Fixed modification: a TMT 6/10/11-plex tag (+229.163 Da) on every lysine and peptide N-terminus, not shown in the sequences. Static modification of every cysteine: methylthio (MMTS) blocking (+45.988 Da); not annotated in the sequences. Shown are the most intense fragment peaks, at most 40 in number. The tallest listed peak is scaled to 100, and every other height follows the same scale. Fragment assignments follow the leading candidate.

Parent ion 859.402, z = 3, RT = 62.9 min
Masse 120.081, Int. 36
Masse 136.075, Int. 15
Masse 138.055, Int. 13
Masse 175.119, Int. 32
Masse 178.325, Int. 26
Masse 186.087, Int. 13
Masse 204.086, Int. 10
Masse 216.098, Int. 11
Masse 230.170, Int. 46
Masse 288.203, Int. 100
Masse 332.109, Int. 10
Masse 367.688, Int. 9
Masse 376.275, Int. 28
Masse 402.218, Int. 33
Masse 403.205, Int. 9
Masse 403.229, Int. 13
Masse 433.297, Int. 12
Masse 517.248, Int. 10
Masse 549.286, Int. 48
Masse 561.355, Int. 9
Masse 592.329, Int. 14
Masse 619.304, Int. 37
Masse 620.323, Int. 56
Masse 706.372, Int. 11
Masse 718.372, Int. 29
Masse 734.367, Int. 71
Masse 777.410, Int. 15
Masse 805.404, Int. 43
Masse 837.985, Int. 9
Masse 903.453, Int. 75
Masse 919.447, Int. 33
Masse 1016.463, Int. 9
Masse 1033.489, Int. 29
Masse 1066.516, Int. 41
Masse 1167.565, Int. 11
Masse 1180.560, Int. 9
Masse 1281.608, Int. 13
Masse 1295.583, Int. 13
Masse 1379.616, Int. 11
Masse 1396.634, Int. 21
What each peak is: y(1) = 175.119, y(2) = 288.203, y(3) = 403.229, y(5) = 619.304, y(6) = 718.372, y(8) = 903.453, y(9) = 1066.516, y(10) = 1167.565, y(11) = 1281.608, y(12) = 1396.634, b(2) = 402.218, b(3) = 549.286, b(4) = 620.323, b(5) = 734.367, b(6) = 805.404, b(7) = 919.447, b(8) = 1033.489, b(9) = 1180.560, b(10) = 1295.583, y(12)-NH3 = 1379.616, b(8)-NH3 = 1016.463, a(4) = 592.329, a(5) = 706.372, a(6) = 777.410, AN internal = 186.087, NT internal = 216.098, SED internal = 332.109, imm. F = 120.081, imm. Y = 136.075, whole tag = 230.170
Peptide candidates: {"GDFANANNFDNTYGQVSEDLR": "99%"}
Calculated monoisotopic mass: 2575.1778 Da
Share of listed intensity explained: 87%
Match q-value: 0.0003
From protein: Fibrinogen alpha chain (Fga, E9PV24)
Residues: 116-136
Taxon: Mus musculus

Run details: Sample organism: Mus musculus. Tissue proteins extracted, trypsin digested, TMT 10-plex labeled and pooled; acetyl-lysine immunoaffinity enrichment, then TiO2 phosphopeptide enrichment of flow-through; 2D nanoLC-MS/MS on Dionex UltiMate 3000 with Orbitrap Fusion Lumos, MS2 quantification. The sample: strain: C57BL/6J; material: quadriceps muscle; extract: TiO2 phosphopeptide enrichment (acetyl-lysine flow-through); sex: female; mixed groups: young, aged, aged + Corylin, pooled reference. The proteins underwent trypsin digestion. Instrument for these spectra: Orbitrap Fusion Lumos.